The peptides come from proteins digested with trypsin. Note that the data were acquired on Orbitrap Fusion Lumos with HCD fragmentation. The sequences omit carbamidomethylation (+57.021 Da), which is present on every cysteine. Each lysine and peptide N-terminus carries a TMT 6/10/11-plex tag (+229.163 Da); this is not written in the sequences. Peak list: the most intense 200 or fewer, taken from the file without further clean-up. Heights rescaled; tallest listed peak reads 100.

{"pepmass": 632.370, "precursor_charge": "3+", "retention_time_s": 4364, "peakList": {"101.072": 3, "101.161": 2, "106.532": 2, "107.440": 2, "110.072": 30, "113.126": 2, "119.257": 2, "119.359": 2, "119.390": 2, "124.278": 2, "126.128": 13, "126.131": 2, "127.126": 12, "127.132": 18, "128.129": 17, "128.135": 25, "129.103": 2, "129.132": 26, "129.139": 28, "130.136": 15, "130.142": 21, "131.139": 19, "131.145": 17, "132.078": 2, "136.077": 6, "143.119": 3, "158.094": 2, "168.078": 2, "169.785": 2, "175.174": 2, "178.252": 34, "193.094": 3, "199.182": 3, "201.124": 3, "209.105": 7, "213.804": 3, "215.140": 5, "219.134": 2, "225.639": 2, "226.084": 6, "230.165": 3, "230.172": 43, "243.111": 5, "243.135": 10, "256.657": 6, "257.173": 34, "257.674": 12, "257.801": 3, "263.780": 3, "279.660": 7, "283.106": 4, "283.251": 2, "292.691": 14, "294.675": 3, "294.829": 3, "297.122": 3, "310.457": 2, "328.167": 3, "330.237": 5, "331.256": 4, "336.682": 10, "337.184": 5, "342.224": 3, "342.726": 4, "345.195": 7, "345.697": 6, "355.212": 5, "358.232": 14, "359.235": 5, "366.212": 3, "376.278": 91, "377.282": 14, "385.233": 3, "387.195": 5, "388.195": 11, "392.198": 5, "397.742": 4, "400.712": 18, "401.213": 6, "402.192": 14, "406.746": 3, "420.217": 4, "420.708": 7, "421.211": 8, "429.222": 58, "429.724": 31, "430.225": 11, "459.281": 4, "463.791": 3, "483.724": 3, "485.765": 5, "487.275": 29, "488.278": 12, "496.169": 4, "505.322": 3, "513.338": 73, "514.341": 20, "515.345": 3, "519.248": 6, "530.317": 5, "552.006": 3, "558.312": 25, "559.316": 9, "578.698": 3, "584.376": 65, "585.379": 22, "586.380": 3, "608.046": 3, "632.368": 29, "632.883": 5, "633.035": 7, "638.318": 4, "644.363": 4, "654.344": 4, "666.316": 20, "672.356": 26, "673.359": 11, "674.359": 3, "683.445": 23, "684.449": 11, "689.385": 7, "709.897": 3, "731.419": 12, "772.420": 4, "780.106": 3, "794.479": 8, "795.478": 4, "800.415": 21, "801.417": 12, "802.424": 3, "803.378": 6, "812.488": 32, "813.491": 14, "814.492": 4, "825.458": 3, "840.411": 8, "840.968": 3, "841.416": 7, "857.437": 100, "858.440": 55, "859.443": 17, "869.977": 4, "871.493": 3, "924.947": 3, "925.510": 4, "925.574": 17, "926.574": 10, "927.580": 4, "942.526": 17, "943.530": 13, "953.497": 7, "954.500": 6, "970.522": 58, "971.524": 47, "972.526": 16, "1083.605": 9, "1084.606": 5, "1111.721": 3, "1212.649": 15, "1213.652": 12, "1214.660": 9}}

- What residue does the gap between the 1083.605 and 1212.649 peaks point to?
  Gap: 129.044 | Match: glutamate (E) | Residue mass: 129.043

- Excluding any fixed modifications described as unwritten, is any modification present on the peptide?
  No modifications to list.

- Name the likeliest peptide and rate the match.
  #1 QEANQGLIEVAHK (high)

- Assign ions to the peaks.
  101.072 [Q immonium] | 110.072 [H immonium] | 126.128 [tag reporter] | 126.131 [tag reporter] | 127.126 [tag reporter] | 127.132 [tag reporter] | 128.129 [tag reporter] | 128.135 [tag reporter] | 129.132 [tag reporter] | 129.139 [tag reporter] | 130.136 [tag reporter] | 130.142 [tag reporter] | 131.139 [tag reporter] | 131.145 [tag reporter] | 209.105 [int(AH)] | 215.140 [int(IE-CO)] | 230.172 [whole tag] | 243.111 [int(NQ)] | 243.135 [int(IE)] | 257.173 [y2++] | 257.674 [y2++ M+1] | 292.691 [y3++] | 330.237 [a1] | 342.224 [y4++] | 358.232 [b1] | 359.235 [b1 M+1] | 376.278 [y1] | 377.282 [y1 M+1] | 397.742 [y5-H2O++] | 406.746 [y5++] | 459.281 [a2] | 487.275 [b2] | 488.278 [b2 M+1] | 513.338 [y2] | 514.341 [y2 M+1] | 515.345 [y2 M+2] | 530.317 [a3] | 558.312 [b3] | 559.316 [b3 M+1] | 584.376 [y3] | 585.379 [y3 M+1] | 586.380 [y3 M+2] | 632.368 [parent+++] | 644.363 [a4] | 654.344 [b4-H2O] | 672.356 [b4] | 673.359 [b4 M+1] | 674.359 [b4 M+2] | 683.445 [y4] | 684.449 [y4 M+1] | 772.420 [a5] | 794.479 [y5-H2O] | 795.478 [y5-H2O M+1] | 800.415 [b5] | 801.417 [b5 M+1] | 802.424 [b5 M+2] | 812.488 [y5] | 813.491 [y5 M+1] | 814.492 [y5 M+2] | 840.411 [b6-NH3] | 841.416 [b6-NH3 M+1] | 857.437 [b6] | 858.440 [b6 M+1] | 859.443 [b6 M+2] | 925.574 [y6] | 926.574 [y6 M+1] | 927.580 [y6 M+2] | 942.526 [a7] | 943.530 [a7 M+1] | 953.497 [b7-NH3] | 954.500 [b7-NH3 M+1] | 970.522 [b7] | 971.524 [b7 M+1] | 972.526 [b7 M+2] | 1083.605 [b8] | 1084.606 [b8 M+1] | 1212.649 [b9] | 1213.652 [b9 M+1] | 1214.660 [b9 M+2]